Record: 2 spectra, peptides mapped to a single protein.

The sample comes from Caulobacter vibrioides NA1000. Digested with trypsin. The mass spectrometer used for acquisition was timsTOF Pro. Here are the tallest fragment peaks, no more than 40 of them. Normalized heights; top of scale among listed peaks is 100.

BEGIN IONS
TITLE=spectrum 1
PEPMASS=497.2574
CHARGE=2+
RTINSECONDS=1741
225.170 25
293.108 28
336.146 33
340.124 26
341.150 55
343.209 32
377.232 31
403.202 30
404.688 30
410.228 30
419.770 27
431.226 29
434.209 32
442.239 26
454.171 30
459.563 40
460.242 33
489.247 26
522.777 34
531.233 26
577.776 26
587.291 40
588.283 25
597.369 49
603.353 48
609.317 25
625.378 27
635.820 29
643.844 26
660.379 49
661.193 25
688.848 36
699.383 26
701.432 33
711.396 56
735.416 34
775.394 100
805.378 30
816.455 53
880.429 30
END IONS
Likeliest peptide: FADGPVM[+15.9949]LK, probability 0.99
Marked peaks: 587.29 is b6; 603.35 is y5; 660.38 is y6; 775.39 is y7

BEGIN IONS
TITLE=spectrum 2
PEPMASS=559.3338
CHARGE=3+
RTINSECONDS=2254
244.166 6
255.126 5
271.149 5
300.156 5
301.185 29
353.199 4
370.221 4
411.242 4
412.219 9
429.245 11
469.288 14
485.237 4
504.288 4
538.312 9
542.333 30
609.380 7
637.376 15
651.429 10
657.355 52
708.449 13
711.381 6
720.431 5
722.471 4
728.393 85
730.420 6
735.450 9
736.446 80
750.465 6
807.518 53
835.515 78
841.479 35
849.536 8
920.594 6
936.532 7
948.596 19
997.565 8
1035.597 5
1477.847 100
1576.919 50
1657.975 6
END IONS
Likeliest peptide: VVNRPLGVLADLQGPK, probability 0.99
Marked peaks: 244.17 is y2; 271.15 is int NR; 300.16 is int LAD; 301.19 is y3; 370.22 is int VNR; 412.22 is y4-17; 429.25 is y4; 469.29 is b4; 542.33 is y5; 657.36 is y6; 708.45 is a7; 728.39 is y7; 730.42 is y14-18^2; 736.45 is b7; 807.52 is a8; 835.52 is b8; 841.48 is y8; 948.60 is b9; 997.57 is y10; 1477.85 is y14; 1576.92 is y15

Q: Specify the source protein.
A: Pyruvate kinase (CCNA_02130, A0A0H3C915).

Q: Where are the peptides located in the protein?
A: VVNRPLGVLADLQGPK (59-74), FADGPVMLK (80-88).

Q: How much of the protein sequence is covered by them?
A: Covered residues: 25/476 (5%).